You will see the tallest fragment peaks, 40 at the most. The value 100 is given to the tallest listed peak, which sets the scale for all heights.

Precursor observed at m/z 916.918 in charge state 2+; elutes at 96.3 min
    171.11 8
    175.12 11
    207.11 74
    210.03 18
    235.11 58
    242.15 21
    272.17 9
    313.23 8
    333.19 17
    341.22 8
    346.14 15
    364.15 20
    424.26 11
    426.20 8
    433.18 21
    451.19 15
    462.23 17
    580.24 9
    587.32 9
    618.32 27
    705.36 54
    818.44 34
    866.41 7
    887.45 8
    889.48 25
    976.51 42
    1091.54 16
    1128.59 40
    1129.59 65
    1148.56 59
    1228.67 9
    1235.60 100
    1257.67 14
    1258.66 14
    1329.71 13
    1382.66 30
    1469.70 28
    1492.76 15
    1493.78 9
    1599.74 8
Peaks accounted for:
175.12	y1 +R
333.19	y3 +SA
462.23	y4 +E
618.32	y6 +GV
705.36	y7 +S
818.44	y8 +L
889.48	y9 +A
976.51	y10 +S
1091.54	y11 +D
1148.56	y12 +G
1235.60	y13 +S
1382.66	y14 +F
1469.70	y15 +S
235.11	b2 +SF
364.15	b3 +E
451.19	b4 +S
346.14	b3-H2O
433.18	b4-H2O
580.24	b5-H2O
207.11	a2
Candidate peptides:
- SFESFSGDSALSGVESAR (0.99)
Elemental formula: C77H117N21O31 | Neutral mass: 1831.821 Da | Residues the ladder does not order: S1-F2, G13-V14, S16-A17

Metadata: Digestion of the proteins employed trypsin. Which instrument? Q Exactive.